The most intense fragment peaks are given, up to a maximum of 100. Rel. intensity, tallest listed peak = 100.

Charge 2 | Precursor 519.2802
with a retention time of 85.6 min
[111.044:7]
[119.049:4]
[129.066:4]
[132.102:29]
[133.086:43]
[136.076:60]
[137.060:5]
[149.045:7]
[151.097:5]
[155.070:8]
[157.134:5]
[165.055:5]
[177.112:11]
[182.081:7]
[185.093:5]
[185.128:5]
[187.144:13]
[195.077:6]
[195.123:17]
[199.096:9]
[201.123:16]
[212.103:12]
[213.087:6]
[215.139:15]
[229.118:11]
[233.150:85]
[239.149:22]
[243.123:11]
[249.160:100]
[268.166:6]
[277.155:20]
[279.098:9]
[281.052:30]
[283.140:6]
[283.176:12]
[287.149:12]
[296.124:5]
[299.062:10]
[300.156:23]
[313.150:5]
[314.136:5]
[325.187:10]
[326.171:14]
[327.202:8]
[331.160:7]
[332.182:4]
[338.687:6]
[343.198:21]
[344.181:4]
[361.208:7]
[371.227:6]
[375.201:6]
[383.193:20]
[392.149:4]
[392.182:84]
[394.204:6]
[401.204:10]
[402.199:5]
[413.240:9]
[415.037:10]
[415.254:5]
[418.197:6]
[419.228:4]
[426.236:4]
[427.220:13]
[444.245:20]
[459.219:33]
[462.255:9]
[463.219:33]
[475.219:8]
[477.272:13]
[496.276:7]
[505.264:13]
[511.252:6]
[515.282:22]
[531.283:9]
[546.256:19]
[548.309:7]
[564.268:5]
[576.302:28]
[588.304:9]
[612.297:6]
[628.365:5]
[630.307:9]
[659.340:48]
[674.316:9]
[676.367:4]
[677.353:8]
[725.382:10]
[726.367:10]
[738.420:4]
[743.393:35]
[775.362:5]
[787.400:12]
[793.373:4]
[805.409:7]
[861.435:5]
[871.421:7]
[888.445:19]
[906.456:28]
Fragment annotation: 132.102 = y1 +L, 233.150 = y2 +T, 361.208 = y3 +Q, 462.255 = y4 +T, 277.155 = b2 +IY, 392.182 = b3 +D, 505.264 = b4 +L, 576.302 = b5 +A, 677.353 = b6 +T, 805.409 = b7 +Q, 906.456 = b8 +T, 215.139 = y2-H2O, 343.198 = y3-H2O, 344.181 = y3-NH3, 444.245 = y4-H2O, 515.282 = y5-H2O, 628.365 = y6-H2O, 743.393 = y7-H2O, 659.340 = b6-H2O, 787.400 = b7-H2O, 888.445 = b8-H2O, 249.160 = a2, 477.272 = a4, 548.309 = a5, 157.134 = int. LA-CO, 185.128 = int. LA, 201.123 = int. DL-CO, 229.118 = int. DL, 279.098 = int. YD, 300.156 = int. DLA, 313.150 = int. TQT-H2O, 331.160 = int. TQT, 401.204 = int. DLAT, 402.199 = int. ATQT, 463.219 = int. YDLA, 136.076 = imm(Y)
Best hit: IYDLATQTL
Estimated confidence: 0.99
Molecular formula: C47H76N10O16
Share of listed intensity explained: 58%
Cleavages seen: 7 of 8
Residues whose order the peaks leave open: I1-Y2

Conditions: The material is from Homo sapiens. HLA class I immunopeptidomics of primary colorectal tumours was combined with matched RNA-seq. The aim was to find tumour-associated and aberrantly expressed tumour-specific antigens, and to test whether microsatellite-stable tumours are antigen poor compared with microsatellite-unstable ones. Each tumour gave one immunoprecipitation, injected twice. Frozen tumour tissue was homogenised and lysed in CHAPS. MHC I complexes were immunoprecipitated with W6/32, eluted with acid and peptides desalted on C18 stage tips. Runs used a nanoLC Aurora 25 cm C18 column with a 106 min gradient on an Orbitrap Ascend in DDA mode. Protease treatment was omitted before the peptides were measured. Instrument of acquisition: Orbitrap Ascend.